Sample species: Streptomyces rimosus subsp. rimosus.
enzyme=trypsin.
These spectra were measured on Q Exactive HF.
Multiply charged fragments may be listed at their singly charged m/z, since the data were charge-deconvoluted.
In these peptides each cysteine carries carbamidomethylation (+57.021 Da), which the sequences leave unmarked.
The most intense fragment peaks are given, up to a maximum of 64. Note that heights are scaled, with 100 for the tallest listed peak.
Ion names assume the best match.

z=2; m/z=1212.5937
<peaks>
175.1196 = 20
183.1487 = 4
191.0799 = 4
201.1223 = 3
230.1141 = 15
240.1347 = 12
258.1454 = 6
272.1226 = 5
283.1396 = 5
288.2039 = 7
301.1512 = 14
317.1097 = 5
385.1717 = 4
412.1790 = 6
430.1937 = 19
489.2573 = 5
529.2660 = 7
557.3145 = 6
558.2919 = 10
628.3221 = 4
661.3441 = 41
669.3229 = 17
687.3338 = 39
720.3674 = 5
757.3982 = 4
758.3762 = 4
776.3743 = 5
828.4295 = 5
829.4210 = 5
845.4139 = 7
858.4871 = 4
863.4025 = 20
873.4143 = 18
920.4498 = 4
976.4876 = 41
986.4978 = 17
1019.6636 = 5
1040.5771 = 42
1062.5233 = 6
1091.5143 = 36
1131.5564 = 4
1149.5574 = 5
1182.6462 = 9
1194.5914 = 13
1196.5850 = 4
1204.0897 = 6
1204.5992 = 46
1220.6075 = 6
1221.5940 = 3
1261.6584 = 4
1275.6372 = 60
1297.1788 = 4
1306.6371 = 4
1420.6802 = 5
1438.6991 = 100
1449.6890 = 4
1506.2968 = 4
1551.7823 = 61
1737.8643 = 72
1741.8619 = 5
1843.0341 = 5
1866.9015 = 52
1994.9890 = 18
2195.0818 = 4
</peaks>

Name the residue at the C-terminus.
R, that is, arginine.

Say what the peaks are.
* 175.12 = y1
* 201.12 = internal-IS
* 230.11 = b3
* 240.13 = internal-EK-H2O
* 258.15 = internal-EK
* 272.12 = internal-AAE
* 283.14 = b4-H2O
* 301.15 = b4
* 412.18 = b5-H2O
* 430.19 = b5
* 489.26 = y3
* 558.29 = b6
* 661.34 = y5
* 669.32 = b7-H2O
* 687.33 = b7
* 776.37 = y6
* 845.41 = a8
* 863.40 = y7
* 873.41 = b8
* 976.49 = y8
* 986.50 = b9
* 1062.52 = y17++
* 1091.51 = y9
* 1131.56 = b10-H2O
* 1149.56 = b10
* 1204.09 = precursor-NH3++
* 1204.60 = y10
* 1220.61 = b11
* 1275.64 = y11
* 1420.68 = y12-H2O
* 1438.70 = y12
* 1551.78 = y13
* 1737.86 = y14
* 1866.90 = y15
* 1994.99 = y16
* 2195.08 = y18

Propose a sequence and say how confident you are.
* SAAAEKEWLYALDISDATWQR - 0.99

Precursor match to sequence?
That is an error of -1.2 ppm, since the calculated m/z is 1212.5951.

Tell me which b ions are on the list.
b3, b4, b5, b6, b7, b8, b9, b10 and b11.